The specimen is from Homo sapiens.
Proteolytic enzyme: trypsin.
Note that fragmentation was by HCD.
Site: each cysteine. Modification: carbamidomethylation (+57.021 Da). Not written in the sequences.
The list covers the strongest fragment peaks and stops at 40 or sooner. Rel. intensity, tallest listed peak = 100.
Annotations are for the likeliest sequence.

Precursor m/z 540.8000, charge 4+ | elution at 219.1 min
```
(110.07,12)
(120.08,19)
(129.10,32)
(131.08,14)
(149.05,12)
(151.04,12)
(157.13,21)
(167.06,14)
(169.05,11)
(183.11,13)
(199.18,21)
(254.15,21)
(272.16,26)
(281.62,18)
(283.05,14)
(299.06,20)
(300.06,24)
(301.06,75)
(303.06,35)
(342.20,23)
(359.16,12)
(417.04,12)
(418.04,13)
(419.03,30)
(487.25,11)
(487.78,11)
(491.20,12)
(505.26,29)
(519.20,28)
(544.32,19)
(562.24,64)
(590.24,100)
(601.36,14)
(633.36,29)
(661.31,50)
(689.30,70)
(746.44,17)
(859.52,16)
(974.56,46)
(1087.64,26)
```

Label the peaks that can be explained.
* 505.26 = y4
* 633.36 = y5
* 746.44 = y6
* 859.52 = y7
* 974.56 = y8
* 487.78 = y8++
* 1087.64 = y9
* 544.32 = y9++
* 359.16 = b3
* 519.20 = b4
* 590.24 = b5
* 689.30 = b6
* 129.10 = y1-H2O
* 487.25 = y4-H2O
* 491.20 = a4
* 562.24 = a5
* 661.31 = a6
* 254.15 = int(LSA-H2O)
* 272.16 = int(LSA)
* 342.20 = int(IID)

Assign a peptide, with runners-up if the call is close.
SRDCAVLSAIIDLIKTQEK
Confidence: 0.99

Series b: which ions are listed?
b3, b4, b5 and b6.

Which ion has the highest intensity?
Peak m/z 590.24 -> b5: the first 5 residues (SRDCA), charge 1+.